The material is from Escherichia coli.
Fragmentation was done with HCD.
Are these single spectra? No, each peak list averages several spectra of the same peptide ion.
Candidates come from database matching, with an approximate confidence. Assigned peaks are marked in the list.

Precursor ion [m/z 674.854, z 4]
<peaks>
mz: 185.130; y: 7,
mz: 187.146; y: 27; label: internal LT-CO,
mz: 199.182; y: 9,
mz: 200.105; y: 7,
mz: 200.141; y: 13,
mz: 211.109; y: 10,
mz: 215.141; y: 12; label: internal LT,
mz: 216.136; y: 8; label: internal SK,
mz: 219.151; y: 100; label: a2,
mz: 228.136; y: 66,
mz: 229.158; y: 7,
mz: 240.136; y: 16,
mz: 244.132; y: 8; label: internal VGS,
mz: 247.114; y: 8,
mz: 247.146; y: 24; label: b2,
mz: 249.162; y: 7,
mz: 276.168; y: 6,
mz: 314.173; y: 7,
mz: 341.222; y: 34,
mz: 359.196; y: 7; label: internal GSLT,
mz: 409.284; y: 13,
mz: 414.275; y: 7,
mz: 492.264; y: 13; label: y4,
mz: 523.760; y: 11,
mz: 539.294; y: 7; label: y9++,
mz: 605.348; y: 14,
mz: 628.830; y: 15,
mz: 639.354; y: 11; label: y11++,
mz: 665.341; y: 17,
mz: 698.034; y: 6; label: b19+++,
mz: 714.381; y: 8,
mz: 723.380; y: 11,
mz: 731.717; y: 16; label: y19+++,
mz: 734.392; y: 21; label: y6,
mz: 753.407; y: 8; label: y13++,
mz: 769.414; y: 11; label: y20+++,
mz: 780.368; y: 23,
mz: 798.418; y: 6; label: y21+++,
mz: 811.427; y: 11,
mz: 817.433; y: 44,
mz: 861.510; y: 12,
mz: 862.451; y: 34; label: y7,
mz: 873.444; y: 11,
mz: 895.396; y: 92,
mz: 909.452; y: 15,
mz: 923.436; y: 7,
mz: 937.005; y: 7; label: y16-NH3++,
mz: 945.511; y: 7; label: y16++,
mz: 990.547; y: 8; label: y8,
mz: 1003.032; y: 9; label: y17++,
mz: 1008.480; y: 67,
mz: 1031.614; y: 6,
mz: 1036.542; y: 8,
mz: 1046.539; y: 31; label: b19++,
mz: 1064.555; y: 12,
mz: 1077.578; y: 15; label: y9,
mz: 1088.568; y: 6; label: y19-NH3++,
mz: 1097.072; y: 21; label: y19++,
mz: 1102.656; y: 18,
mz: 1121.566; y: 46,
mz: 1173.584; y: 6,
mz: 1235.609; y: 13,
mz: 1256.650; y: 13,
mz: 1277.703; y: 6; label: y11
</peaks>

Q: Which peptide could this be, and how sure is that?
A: FVGSLTSDQQKLDSLSKQEISVMR, probability 99%

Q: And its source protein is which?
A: DNA-binding transcriptional activator EvgA (evgA, P0ACZ4), residues 130 to 153.

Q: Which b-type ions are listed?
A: b2 and b19.

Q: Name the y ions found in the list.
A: y4, y6, y7, y8, y9, y11, y13, y16, y17, y19, y20 and y21.